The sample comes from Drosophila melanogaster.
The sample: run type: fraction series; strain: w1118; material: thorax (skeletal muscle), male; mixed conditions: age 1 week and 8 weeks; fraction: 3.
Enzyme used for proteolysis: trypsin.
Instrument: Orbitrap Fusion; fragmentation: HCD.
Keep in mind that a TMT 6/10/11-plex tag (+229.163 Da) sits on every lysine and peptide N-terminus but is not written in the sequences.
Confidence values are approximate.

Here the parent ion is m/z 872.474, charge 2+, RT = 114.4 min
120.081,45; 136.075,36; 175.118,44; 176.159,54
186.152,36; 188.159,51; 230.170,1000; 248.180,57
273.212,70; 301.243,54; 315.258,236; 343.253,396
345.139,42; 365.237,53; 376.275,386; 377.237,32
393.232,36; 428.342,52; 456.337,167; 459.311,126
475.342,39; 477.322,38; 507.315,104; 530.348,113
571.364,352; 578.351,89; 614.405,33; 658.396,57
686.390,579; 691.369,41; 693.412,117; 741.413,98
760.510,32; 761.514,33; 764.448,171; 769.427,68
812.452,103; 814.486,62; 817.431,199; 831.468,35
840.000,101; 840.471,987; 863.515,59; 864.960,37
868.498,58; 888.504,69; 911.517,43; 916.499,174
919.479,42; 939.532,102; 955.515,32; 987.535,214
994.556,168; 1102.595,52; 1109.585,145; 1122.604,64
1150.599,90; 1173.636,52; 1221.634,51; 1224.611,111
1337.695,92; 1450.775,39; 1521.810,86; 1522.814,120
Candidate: LIDDMVAYAM(ox)K
Match probability: 60%
Close rivals: LIDDM(ox)VAYAMK - 40%
Fragment ions for the first candidate: 136.08 imm(Y), 230.17 intact tag, 315.26 a1, 343.25 b1, 376.28 y1, 428.34 a2, 456.34 b2, 459.31 y2-CH4SO, 530.35 y3-CH4SO, 571.36 b3, 658.40 a4, 686.39 b4, 693.41 y4-CH4SO, 764.45 y5-CH4SO, 817.43 b5, 840.47 precursor-CH4SO^2, 863.52 y6-CH4SO, 888.50 a6, 916.50 b6, 987.54 b7, 994.56 y7-CH4SO, 1109.59 y8-CH4SO, 1122.60 a8, 1150.60 b8, 1221.63 b9, 1224.61 y9-CH4SO, 1337.70 y10-CH4SO